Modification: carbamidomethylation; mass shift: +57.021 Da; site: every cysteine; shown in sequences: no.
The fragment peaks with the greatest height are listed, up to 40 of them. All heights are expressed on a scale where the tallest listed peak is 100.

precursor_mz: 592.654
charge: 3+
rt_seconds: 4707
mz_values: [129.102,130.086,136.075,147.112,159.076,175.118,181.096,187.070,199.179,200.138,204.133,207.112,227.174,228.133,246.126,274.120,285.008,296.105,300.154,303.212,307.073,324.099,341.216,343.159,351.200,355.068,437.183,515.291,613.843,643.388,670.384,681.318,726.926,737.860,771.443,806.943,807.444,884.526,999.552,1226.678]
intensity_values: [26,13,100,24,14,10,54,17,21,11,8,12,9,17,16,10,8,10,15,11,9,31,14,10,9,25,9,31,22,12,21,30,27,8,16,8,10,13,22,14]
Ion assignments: y1 = 147.112, y2 = 303.212, y4 = 515.291, y5 = 643.388, y6 = 771.443, y7 = 884.526, y8 = 999.552, y10 = 1226.678, y10++ = 613.843, y11++ = 670.384, y12++ = 726.926, y13++ = 806.943, b2 = 324.099, b3 = 437.183, y1-H2O = 129.102, y1-NH3 = 130.086, a2 = 296.105, internal LI-CO = 199.179, internal IN-CO = 200.138, internal LI = 227.174, internal IN = 228.133, internal CL-CO = 246.126, internal CL = 274.120, internal LIN = 341.216, internal NID = 343.159, Y immonium = 136.075, y13++ isotope = 807.444
Best candidate: YCLINIDIQKPDRK
Confidence in the match: 0.99
Mods: only the fixed ones
Chemical formula: C78H130N22O23S
Calculated mass: 1774.9400 Da
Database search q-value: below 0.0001
Protein: Prolyl endopeptidase (LOC115579481, A0A671VTG7)
Position in protein: 361-374
Organism: Sparus aurata
Order not fixed by the main ion series: N5-I6, P11-D12

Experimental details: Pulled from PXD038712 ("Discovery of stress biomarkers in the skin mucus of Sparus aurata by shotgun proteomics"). Sample origin: Sparus aurata. Recorded for this sample: material: skin mucus; treatment: hypoxia. Proteins were digested with trypsin. The instrument in this experiment was Q Exactive.